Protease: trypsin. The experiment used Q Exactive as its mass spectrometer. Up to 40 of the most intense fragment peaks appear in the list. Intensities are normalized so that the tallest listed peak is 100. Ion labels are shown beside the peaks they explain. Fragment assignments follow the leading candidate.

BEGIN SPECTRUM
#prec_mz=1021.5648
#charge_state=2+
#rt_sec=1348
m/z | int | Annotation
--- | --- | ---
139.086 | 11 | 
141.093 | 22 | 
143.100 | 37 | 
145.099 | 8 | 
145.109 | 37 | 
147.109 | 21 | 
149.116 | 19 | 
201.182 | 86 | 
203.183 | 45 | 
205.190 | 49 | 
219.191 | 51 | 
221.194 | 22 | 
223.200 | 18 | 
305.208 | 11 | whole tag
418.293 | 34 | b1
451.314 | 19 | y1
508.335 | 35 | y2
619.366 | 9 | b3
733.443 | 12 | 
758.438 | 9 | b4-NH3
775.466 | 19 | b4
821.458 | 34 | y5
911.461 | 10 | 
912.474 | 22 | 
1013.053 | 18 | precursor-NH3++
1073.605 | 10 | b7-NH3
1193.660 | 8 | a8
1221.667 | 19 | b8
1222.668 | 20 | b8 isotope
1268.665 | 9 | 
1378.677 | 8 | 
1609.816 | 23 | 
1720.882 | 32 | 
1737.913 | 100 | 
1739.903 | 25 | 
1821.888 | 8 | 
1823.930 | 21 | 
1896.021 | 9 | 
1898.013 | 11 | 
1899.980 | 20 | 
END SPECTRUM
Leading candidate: [iTRAQ8plex]-LSNRPAFMPSEGK[iTRAQ8plex]
Probability: 0.60
Other possibilities: [iTRAQ8plex]-ISNRPAFMPSEGK[iTRAQ8plex] 0.35
I/L variants: identical fragment masses.
Observed mass: 2041.115 Da